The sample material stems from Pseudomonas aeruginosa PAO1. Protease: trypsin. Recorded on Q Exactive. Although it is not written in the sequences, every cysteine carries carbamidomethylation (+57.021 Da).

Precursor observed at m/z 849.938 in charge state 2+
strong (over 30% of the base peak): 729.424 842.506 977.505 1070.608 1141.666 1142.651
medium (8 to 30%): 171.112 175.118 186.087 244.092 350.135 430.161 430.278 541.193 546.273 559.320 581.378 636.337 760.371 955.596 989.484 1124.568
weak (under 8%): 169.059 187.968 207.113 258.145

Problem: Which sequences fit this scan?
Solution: ANENEADLIGLELAAR (confidence 99%)

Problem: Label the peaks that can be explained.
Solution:
175.118: y1
430.278: y4
559.320: y5
729.424: y7
842.506: y8
955.596: y9
1070.608: y10
1141.666: y11
186.087: b2
169.059: b2-17
541.193: b5-17
171.112: IG internal
244.092: NE internal

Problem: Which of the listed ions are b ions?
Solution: b2.

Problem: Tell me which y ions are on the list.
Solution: y1, y4, y5, y7, y8, y9, y10 and y11.

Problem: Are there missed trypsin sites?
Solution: It has none.

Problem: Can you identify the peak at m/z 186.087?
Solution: The m/z 186.087 peak is b2, meaning the first 2 residues (AN), charge 1+.